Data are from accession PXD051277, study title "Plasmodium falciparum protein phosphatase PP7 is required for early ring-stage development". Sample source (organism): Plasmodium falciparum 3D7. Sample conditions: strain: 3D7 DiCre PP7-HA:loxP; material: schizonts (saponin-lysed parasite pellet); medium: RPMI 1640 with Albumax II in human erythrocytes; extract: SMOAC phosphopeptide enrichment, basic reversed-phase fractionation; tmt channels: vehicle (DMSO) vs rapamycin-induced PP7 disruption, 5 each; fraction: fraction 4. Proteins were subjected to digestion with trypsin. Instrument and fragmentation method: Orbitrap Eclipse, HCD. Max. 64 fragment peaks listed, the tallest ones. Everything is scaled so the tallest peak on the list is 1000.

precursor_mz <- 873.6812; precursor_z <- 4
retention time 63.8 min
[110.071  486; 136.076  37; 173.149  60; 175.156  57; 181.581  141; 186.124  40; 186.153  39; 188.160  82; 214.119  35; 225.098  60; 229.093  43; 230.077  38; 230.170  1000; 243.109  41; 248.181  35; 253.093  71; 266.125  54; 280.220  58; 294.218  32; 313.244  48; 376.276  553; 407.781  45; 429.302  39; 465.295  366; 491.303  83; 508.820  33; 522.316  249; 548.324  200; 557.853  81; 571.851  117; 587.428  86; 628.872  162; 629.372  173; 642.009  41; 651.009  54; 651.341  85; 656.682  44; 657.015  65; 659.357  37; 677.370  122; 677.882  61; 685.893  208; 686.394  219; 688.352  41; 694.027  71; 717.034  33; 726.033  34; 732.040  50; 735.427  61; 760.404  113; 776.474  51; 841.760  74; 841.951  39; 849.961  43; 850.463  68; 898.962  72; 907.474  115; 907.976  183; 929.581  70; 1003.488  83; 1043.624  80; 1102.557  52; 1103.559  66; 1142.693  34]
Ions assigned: [(376.276, "y1 +K[+229.1629]"), (491.303, "y2 +D"), (548.324, "y3 +G"), (677.370, "y4 +E"), (587.428, "b1 +[+229.1629]-K[+229.1629]"), (294.218, "b1 2+"), (407.781, "b3 2+ +IN"), (929.581, "b4 +D"), (465.295, "b4 2+"), (1043.624, "b5 +N"), (522.316, "b5 2+"), (1142.693, "b6 +V"), (571.851, "b6 2+"), (628.872, "b7 2+ +N"), (685.893, "b8 2+ +N"), (735.427, "b9 2+ +V"), (849.961, "b11 2+ +ND"), (907.474, "b12 2+ +D"), (651.009, "b13 3+ +H"), (659.357, "y4-H2O"), (760.404, "y5-H3PO4"), (1003.488, "y7-H3PO4"), (1102.557, "y8-H3PO4"), (898.962, "b12-NH3 2+"), (186.124, "int NV-CO"), (214.119, "int NV"), (225.098, "int DH-CO"), (229.093, "int NN"), (230.077, "int ND"), (243.109, "int QN"), (253.093, "int DH"), (266.125, "int HQ"), (110.071, "immonium H"), (230.170, "whole tag"), (629.372, "b7 2+ iso1"), (651.341, "b13 3+ iso1"), (686.394, "b8 2+ iso1"), (850.463, "b11 2+ iso1"), (907.976, "b12 2+ iso1"), (1103.559, "y8-H3PO4 iso1")]
Interpretation: [+229.1629]-K[+229.1629]INDNVNNVNDDHQNVVENT[+79.9663]EGDK[+229.1629]
Match confidence: 99%
Modifications: a TMT 6/10/11-plex tag on the N-terminus, a TMT 6/10/11-plex tag on K1, phosphorylation on T20 and a TMT 6/10/11-plex tag on K24; Theoretical neutral mass: 3490.6934 Da; Precursor mass error: +0.7 ppm; Share of listed intensity explained: 81%; Bonds covered: 15 of 23; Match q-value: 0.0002; Protein's organism: Plasmodium falciparum; Neutral mass: 3490.696 Da; Residues the ladder does not order: I2-N3, N10-D11, Q14-T20